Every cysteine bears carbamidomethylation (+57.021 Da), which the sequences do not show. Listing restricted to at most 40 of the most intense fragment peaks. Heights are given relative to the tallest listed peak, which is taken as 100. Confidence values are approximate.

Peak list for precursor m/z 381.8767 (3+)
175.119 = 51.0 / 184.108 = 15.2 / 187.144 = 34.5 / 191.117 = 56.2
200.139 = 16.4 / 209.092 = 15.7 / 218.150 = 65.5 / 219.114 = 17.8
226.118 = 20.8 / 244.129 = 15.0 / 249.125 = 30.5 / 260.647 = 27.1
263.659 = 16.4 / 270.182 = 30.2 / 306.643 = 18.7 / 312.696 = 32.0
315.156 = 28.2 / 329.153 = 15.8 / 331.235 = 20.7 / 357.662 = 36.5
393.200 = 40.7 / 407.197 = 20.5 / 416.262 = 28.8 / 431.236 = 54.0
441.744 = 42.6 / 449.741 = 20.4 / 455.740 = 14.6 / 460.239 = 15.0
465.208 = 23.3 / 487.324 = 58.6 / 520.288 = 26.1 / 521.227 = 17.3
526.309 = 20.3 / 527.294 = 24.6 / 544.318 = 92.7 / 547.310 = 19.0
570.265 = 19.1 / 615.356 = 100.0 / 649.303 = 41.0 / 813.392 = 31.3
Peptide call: DKEFHGVIAK
Confidence: 0.99
Bonds covered: 6 of 9
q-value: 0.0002
Protein: Reverse gyrase 1 (rgy1, O67037)
Protein positions: 652-661
Taxon: Aquifex aeolicus
Order taken from the database: D1-K2, E3-F4, A9-K10
Labelled peaks: 218.15 y2, 487.32 y5, 441.74 y8-H2O(2+), 357.66 b6(2+), 312.70 y6(2+), 813.39 b7, 270.18 int GVI, 226.12 b2-H2O, 331.24 y3, 407.20 b7(2+), 200.14 y2-H2O, 329.15 b5(2+), 244.13 b2

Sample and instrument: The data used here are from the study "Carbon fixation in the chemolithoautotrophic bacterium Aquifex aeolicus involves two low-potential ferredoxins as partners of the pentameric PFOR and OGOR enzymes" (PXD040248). The sample derives from Aquifex aeolicus. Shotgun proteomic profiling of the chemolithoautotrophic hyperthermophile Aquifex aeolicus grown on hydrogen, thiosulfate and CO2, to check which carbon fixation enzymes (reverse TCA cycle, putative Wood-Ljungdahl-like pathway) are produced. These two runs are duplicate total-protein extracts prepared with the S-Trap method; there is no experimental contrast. Recorded for this sample: strain: VF5; material: cells; medium: SME mineral medium with H2/CO2 and thiosulfate; time: late exponential phase; extract: soluble fraction. Proteolysis was carried out with trypsin. Instrument and fragmentation method: Q Exactive, HCD.